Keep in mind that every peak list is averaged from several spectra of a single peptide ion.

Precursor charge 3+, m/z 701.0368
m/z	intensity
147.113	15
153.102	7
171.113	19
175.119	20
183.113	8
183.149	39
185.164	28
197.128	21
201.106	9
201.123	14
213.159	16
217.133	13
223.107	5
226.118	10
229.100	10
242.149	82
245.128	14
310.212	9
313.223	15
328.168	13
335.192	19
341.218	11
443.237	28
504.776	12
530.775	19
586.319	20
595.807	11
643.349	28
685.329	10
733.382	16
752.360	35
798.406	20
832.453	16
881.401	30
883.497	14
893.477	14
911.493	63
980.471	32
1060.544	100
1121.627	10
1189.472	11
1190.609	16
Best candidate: EGVQRDLLPLVEGC(cam)TVSTK
Confidence in the match: 99%
Next best: nothing close
Modified residues: carbamidomethylation on C14 | Elemental formula: C89H153N25O31S | Calculated mass: 2100.0885 Da | Bonds covered: 9 of 18
Peak annotations:
y(1): 147.113
int PLV: 310.212
y(3): 335.192
b(9)^2: 504.776
y(11)^2: 595.807
y(12)-H2O^2: 643.349
b(6): 685.329
y(7): 752.360
b(7): 798.406
y(8): 881.401
a(8): 883.497
b(8)-H2O: 893.477
b(8): 911.493
y(9): 980.471
b(10): 1121.627
y(11): 1190.609

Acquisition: This sample is of Escherichia coli origin. Tandem mass spectra were obtained by HCD.